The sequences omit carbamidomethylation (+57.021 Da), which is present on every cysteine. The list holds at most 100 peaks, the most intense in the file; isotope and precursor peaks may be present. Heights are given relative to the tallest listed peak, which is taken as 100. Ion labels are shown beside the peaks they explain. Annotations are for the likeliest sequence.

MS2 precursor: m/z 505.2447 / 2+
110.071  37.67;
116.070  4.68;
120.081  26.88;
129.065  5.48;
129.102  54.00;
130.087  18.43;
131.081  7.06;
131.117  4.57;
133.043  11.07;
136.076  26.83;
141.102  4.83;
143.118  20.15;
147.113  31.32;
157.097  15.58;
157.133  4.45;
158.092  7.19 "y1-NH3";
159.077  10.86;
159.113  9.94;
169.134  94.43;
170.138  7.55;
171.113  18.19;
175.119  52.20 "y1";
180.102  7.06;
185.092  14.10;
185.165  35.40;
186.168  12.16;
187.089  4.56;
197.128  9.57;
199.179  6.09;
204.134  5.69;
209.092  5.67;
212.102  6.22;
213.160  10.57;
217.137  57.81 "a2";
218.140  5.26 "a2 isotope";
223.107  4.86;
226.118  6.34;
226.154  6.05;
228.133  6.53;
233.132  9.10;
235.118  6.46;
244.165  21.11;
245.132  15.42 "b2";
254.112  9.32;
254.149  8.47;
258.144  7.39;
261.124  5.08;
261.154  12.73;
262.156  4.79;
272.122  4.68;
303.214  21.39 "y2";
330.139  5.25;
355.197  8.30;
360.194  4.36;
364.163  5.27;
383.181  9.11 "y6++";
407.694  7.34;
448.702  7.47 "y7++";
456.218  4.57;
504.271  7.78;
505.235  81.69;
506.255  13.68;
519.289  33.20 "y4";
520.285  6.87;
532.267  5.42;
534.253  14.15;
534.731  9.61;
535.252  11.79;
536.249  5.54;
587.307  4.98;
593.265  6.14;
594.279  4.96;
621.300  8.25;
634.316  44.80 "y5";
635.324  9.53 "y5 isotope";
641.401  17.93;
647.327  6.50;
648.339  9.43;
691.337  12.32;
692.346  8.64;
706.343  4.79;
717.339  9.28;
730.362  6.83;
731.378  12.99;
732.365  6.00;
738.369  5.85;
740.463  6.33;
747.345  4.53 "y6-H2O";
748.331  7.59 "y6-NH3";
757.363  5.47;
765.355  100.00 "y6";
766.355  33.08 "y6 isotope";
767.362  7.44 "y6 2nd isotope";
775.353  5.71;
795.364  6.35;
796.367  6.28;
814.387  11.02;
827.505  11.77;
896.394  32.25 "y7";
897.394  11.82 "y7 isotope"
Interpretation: LMMDSEKR - 0.99
Formula: C40H72N12O14S2
Precursor error: +1.6 ppm
Intensity explained: 31%
Cleavages seen: 6 of 7
Order not shown by the fragments: S5-E6

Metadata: The sample was obtained from Homo sapiens. The sample: strain: U2OS; material: cells; genotype: TMEM55B wild type-GFP expression (adenovirus); extract: GFP pull-down, gel band, chymotrypsin digest. Instrument: Orbitrap Fusion Lumos (fragmentation by HCD).